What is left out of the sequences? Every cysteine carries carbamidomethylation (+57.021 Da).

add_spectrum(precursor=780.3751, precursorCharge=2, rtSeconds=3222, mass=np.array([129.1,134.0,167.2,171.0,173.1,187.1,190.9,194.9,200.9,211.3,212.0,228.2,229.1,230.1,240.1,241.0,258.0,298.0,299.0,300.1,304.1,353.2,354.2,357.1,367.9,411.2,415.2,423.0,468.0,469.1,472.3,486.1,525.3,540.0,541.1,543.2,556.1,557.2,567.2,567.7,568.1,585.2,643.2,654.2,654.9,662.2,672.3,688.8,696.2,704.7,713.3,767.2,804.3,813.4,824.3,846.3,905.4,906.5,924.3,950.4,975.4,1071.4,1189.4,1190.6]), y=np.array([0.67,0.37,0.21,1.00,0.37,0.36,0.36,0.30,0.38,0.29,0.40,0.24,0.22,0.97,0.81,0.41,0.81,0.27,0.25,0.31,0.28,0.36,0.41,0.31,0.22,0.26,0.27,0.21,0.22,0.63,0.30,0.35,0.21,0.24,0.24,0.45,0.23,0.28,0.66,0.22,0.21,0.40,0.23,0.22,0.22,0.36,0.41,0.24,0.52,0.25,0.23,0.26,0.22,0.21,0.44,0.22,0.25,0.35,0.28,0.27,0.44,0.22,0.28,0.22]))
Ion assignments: 134.0: y1 | 190.9: y2 | 230.1: a2 | 240.1: b2-H2O | 258.0: b2 | 304.1: y3 | 353.2: b3-H2O | 354.2: b3-NH3 | 469.1: b4-NH3 | 486.1: b4 | 557.2: a5 | 567.2: b5-H2O | 585.2: b5 | 696.2: b6-H2O | 824.3: b7-H2O | 846.3: y8 | 924.3: b8-NH3 | 975.4: y9 | 1189.4: y11
Proposed peptides:
* QELDVEKVEGELGD | 99%
Elemental formula: C65H106N16O28
Calculated monoisotopic mass: 1558.7362 Da
Error: -0.4 ppm
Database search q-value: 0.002
Termini: one end was not made by the enzyme

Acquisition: The proteins had been digested by trypsin. For these spectra the fragmentation method was HCD. Low-resolution MS/MS; allow 0.5 m/z on fragment masses.